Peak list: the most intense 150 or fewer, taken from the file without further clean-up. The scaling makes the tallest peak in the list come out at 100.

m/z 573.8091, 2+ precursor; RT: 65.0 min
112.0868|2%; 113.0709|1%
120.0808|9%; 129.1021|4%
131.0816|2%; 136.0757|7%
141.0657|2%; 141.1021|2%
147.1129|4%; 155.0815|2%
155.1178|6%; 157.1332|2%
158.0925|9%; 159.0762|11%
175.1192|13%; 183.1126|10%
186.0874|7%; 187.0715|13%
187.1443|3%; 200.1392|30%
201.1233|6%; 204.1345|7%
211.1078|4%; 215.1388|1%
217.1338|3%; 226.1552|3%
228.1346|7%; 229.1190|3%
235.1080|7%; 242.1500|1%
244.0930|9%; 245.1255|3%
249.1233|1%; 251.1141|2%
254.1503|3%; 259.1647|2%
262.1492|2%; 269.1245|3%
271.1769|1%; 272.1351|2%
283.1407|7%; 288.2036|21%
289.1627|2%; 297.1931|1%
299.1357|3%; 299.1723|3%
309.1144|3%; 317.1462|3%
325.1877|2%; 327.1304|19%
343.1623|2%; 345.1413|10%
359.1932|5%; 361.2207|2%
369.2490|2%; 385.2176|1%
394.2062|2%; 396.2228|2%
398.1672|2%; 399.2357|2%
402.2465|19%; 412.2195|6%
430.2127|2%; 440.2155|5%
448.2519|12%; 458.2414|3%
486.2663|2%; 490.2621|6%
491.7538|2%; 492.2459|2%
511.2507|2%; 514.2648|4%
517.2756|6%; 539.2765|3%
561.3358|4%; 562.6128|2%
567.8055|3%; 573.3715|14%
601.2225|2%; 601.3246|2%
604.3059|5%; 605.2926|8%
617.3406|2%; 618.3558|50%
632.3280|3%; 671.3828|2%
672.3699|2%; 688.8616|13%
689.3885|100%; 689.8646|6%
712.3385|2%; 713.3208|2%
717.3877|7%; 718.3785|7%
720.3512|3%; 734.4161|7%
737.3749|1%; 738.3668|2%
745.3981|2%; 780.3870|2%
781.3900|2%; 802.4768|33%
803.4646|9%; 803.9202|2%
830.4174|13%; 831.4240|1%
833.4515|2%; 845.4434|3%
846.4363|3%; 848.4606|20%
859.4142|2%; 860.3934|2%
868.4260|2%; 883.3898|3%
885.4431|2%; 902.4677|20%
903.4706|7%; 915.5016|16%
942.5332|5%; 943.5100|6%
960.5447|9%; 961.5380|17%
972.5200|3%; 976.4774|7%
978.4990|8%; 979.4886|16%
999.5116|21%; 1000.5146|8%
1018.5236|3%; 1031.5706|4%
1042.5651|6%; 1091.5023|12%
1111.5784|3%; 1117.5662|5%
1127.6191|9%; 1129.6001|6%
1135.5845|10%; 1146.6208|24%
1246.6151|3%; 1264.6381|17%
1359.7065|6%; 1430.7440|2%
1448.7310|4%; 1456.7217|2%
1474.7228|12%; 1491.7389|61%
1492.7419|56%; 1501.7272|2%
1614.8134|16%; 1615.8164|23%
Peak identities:
- y7, 689.3885
- y6, 618.3558
- y8, 802.4768
- b4-H2O, 327.1304
- y1, 175.1192
- b2, 187.0715
- y4, 448.2519
- a2, 159.0762
- b4, 345.1413
- y10, 960.5447
- y1-NH3, 158.0925
- b3, 244.0930
- y10-NH3, 943.5100
- y10-H2O, 942.5332
- b5-H2O, 440.2155
- y5, 561.3358
- y2-NH3, 245.1255
- a4, 317.1462
- y2, 262.1492
- imm(R-NH3), 112.0868
- b6-H2O, 511.2507
- y7-NH3, 672.3699
- y7-H2O, 671.3828
- y3, 361.2207
- y6-NH3, 601.3246
- int IAG, 242.1500
Top candidate: DAGTIAGISVSR (high, 99%)
Modifications: none
Calculated monoisotopic mass: 1145.6041 Da
Precursor mass error: -0.4 ppm
Intensity explained: 28%
Backbone bonds with an ion: 10 of 11
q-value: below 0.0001
Protein match: Uncharacterized protein (g.27094, A0A1B6F5Q6)
Order not shown by the fragments: D1-A2

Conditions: Sample conditions: organism: Cuerna striata; material: spermatostyles (pooled from several males); extract: SDS-PAGE gel slice, in-gel tryptic digest; fraction: gel slice 3. enzyme=trypsin. Analysis was carried out on Orbitrap Fusion Lumos.